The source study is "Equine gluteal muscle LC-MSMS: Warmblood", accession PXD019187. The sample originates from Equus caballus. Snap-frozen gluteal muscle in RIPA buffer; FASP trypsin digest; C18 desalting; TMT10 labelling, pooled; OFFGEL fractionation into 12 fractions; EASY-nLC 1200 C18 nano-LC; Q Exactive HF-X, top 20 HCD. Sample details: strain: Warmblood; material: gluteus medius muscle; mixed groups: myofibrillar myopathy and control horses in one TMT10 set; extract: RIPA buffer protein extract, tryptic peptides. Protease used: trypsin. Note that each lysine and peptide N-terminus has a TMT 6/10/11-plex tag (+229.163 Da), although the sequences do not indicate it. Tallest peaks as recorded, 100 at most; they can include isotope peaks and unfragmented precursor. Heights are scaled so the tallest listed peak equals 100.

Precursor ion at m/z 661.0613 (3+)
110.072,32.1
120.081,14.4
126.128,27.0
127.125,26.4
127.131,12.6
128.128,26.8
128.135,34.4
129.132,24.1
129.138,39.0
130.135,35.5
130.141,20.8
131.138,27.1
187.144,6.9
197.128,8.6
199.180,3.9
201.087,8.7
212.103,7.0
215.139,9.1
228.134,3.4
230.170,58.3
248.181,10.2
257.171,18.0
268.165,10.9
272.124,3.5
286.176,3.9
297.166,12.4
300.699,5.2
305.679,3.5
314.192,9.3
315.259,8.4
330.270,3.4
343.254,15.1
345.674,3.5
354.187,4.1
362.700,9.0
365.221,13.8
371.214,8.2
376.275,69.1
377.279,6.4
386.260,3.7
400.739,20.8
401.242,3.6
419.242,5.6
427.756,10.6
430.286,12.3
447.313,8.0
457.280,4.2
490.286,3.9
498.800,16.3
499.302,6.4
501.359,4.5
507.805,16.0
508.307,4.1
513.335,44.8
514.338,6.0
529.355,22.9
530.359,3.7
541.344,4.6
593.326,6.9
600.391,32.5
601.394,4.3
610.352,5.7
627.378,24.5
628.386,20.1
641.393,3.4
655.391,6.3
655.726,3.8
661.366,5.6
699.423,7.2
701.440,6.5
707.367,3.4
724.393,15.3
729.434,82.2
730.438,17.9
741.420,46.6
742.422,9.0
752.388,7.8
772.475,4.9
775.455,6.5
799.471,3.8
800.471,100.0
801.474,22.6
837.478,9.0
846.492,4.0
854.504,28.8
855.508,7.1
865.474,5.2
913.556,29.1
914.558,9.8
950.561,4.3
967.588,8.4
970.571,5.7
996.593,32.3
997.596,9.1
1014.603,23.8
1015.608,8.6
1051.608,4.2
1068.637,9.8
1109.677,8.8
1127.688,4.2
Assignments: 110.072 H immonium, 126.128 reporter, 127.125 reporter, 127.131 reporter, 128.128 reporter, 128.135 reporter, 129.132 reporter, 129.138 reporter, 130.135 reporter, 130.141 reporter, 131.138 reporter, 187.144 internal LT-CO, 197.128 internal LT-H2O, 201.087 internal AE, 215.139 internal LT, 228.134 internal LN, 230.170 tag ion, 257.171 y2++, 268.165 internal ALT-H2O, 272.124 internal AEA, 286.176 internal ALT, 305.679 y3-NH3++, 314.192 y3++, 315.259 a1, 343.254 b1, 362.700 y4-NH3++, 371.214 y4++, 376.275 y1, 377.279 y1 13C, 419.242 y5-NH3++, 427.756 y5++, 430.286 b2, 501.359 a3, 513.335 y2, 514.338 y2 13C, 529.355 b3, 530.359 b3 13C, 600.391 b4, 601.394 b4 13C, 610.352 y3-NH3, 627.378 y3, 628.386 y3 13C, 655.391 precursor-NH3+++, 655.726 precursor-NH3+++ 13C, 701.440 a5, 724.393 y4-NH3, 729.434 b5, 730.438 b5 13C, 741.420 y4, 742.422 y4 13C, 772.475 a6, 800.471 b6, 801.474 b6 13C, 837.478 y5-NH3, 854.504 y5, 855.508 y5 13C, 913.556 b7, 914.558 b7 13C, 950.561 y6-NH3, 967.588 y6, 996.593 b8-H2O, 997.596 b8-H2O 13C, 1014.603 b8, 1015.608 b8 13C, 1051.608 y7-NH3, 1068.637 y7, 1109.677 b9-H2O, 1127.688 b9
Sequence: ISVAEALTLLNNHK
Posterior probability: 99%
Mods: only the fixed ones
Molecular formula: C83[13C]8H155N21[15N]2O25
Explained intensity: 85%
Bonds covered: 13 of 13
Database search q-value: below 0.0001
Species: Equus caballus
Observed mass: 1980.162 Da
Residues whose order the peaks leave open: none